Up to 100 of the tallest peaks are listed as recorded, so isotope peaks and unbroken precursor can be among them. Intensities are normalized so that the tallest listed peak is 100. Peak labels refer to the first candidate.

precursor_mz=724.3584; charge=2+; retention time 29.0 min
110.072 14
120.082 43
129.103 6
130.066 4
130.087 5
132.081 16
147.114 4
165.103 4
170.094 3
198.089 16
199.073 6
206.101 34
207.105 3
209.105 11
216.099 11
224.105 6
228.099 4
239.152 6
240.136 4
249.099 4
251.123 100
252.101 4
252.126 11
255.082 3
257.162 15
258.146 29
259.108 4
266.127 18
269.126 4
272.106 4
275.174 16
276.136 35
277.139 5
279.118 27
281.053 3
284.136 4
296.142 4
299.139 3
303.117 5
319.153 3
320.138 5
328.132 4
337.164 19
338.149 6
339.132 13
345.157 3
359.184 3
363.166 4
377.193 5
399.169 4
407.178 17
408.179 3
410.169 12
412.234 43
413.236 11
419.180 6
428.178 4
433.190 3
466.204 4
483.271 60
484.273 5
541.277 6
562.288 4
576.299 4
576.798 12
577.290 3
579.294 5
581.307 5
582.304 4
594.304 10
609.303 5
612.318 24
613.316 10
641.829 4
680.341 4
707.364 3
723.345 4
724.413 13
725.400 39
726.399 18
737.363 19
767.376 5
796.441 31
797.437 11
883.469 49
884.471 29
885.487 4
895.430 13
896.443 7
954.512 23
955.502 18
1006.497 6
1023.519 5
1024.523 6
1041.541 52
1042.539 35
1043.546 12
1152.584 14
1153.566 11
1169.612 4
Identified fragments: y1 at 147.114 | y2 at 275.174 | y3 at 412.234 | y4 at 483.271 | y5 at 612.318 | y7 at 796.441 | y8 at 883.469 | y9 at 954.512 | y10 at 1041.541 | y11 at 1169.612 | b2 at 279.118 | b3 at 407.178 | y1-H2O at 129.103 | y1-NH3 at 130.087 | y2-H2O at 257.162 | y2-NH3 at 258.146 | y5-H2O at 594.304 | y10-H2O at 1023.519 | y10-NH3 at 1024.523 | y11-NH3 at 1152.584 | y11-H2O^2 at 576.299 | a2 at 251.123 | int(QS-H2O) at 198.089 | int(AH) at 209.105 | int(QS) at 216.099 | int(HQ) at 266.127 | int(FQ) at 276.136 | int(EAH-H2O) at 320.138 | int(AHQ) at 337.164 | int(EAH) at 338.149 | imm. H at 110.072 | imm. F at 120.082 | a2 isotope at 252.126 | int(FQ) isotope at 277.139 | b3 isotope at 408.179 | y3 isotope at 413.236 | y4 isotope at 484.273 | y5 isotope at 613.316 | y7 isotope at 797.437 | y8 isotope at 884.471 | y10 isotope at 1042.539 | y10 2nd isotope at 1043.546
Assignment: MFQSASALEAHQK
Match probability: 99%
Modifications: none; Calculated monoisotopic mass: 1446.6925 Da; Mass error: +6.7 ppm; Cleavages seen: 10 of 12; Protein match: Zinc finger and SCAN domain-containing protein 22 (ZSCAN22, P10073); Protein positions: 276-288; Precursor neutral mass: 1446.702 Da

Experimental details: The analysed material came from Homo sapiens. The proteins had been digested by trypsin. Fragmentation was done with HCD.